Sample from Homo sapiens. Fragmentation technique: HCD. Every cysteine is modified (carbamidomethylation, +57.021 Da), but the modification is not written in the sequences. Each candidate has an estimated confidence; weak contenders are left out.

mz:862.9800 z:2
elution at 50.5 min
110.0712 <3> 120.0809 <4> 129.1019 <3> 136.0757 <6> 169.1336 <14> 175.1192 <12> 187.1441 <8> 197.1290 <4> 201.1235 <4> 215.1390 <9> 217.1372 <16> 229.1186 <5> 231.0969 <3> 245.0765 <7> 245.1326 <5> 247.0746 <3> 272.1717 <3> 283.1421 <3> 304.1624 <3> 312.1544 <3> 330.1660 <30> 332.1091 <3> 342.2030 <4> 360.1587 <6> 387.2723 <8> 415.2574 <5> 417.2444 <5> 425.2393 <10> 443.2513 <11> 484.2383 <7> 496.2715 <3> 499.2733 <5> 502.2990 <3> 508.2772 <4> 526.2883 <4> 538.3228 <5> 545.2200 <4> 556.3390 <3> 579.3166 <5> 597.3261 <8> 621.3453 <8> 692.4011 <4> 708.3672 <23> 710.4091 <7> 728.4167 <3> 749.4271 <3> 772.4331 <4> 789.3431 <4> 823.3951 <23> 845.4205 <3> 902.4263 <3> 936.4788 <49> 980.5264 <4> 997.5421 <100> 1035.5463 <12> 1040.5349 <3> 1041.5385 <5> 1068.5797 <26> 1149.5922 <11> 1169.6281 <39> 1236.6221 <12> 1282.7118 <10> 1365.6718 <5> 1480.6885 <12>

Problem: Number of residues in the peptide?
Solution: 16 amino acid residues.

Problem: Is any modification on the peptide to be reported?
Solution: No.

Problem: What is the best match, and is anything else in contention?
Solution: {"TLDLLTAPQGNVDLVR": "99%"}

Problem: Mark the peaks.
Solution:
997.5421: y9
1169.6281: y11
330.1660: b3
1068.5797: y10
175.1192: y1
443.2513: b4
425.2393: b4-H2O
1282.7118: y12
215.1390: b2
187.1441: a2
387.2723: y3
710.4091: b7-H2O
229.1186: internal LD
499.2733: y9^2
415.2574: a4
538.3228: b5-H2O
342.2030: internal LDL
197.1290: b2-H2O
772.4331: y7
201.1235: internal LD-CO
556.3390: b5
312.1544: b3-H2O
283.1421: internal PQG
502.2990: y4
728.4167: b7